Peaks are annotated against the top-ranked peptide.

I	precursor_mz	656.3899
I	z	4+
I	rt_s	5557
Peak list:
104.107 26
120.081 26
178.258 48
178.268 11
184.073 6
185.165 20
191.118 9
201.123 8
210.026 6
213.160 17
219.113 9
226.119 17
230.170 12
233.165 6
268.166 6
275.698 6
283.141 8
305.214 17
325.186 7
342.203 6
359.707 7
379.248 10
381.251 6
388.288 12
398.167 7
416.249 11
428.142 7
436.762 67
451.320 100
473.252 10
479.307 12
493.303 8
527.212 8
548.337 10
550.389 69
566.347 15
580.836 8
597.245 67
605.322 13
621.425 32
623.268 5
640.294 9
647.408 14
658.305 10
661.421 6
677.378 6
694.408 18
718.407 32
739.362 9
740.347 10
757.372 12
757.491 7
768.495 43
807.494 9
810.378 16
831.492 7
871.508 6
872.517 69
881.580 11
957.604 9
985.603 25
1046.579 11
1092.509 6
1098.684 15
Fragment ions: y1 +K[TMTpro] 451.32; y2 +V 550.39; y2++ 275.70; y3 +A 621.43; y4 +F 768.50; y5 +I 881.58; b2 +VL 213.16; b3 +E 342.20; b6 +DNS 658.31; b7 +V 757.37; b6-H2O 640.29; b7-H2O 739.36; b7-NH3 740.35; a2 185.17; int VPQ 325.19; int VK[TMTpro]D 647.41; int K[TMTpro]DI 661.42; int PQVK[TMTpro] 757.49; int PQVK[TMTpro]D 872.52; int PQVK[TMTpro]DI 985.60; imm. F 120.08; intact tag 305.21
Candidate peptides:
1) VLEDNSVPQVK[TMTpro]DIIFAVK[TMTpro] [high]
Chemical formula: C108[13C]14H202N24[15N]4O34; Precursor error: +0.6 ppm

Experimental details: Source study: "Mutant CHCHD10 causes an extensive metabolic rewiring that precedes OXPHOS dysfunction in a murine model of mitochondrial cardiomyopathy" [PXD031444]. Sample organism: Mus musculus. Digested with trypsin. MS/MS on Orbitrap Fusion Lumos, fragmentation by HCD.